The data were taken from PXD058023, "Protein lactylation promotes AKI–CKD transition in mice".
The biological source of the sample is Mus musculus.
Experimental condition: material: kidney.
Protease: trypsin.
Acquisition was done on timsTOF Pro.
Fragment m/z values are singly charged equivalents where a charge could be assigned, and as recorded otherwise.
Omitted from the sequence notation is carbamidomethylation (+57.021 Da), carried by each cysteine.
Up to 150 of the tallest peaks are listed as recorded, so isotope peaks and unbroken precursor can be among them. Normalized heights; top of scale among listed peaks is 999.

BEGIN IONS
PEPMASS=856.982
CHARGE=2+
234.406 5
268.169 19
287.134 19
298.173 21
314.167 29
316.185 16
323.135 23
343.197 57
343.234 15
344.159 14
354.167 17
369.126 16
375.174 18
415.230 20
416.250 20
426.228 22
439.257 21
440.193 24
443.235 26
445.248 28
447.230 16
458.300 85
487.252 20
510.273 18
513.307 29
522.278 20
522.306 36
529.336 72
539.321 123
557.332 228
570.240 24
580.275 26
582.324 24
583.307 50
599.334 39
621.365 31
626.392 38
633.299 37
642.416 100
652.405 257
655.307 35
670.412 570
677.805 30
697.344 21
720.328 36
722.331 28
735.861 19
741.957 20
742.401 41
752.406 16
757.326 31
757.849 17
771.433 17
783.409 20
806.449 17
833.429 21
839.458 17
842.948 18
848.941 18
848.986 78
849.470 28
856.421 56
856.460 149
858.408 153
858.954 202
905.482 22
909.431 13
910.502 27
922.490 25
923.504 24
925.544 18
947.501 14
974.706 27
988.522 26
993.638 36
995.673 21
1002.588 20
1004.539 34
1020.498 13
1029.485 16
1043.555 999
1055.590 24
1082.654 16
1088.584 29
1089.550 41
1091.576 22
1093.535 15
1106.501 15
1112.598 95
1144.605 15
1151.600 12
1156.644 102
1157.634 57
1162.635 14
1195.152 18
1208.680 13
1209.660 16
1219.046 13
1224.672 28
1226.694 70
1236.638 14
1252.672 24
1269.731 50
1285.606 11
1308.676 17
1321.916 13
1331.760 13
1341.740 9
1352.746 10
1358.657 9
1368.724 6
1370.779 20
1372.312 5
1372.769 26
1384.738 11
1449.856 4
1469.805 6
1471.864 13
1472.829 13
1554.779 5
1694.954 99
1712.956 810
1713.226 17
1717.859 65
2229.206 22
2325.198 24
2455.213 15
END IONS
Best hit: AGK[hydroxyisobutyryl]TIIPLISQCTPK
Match probability: 0.90
Alternative assignments: nothing close
Mods: hydroxyisobutyrylation on K3
Elemental formula: C76H133N19O23S
Share of listed intensity explained: 54%
From protein: Malate dehydrogenase, mitochondrial (Mdh2, P08249)
Protein positions: 201-215
Organism: Mus musculus
Cleavage: one end was not made by the enzyme
Assigned peaks: 316.19 int K[hydroxyisobutyryl]T, 343.20 b3, 426.23 b4-H2O, 522.28 y9 2+, 529.34 a5, 539.32 b5-H2O, 557.33 b5, 633.30 y5, 642.42 a6, 652.41 b6-H2O, 670.41 b6, 720.33 y6, 833.43 y7, 993.64 b9, 1043.56 y9, 1156.64 y10, 1269.73 y11, 1352.75 y12-H2O, 1370.78 y12, 1469.81 b13, 1712.96 precursor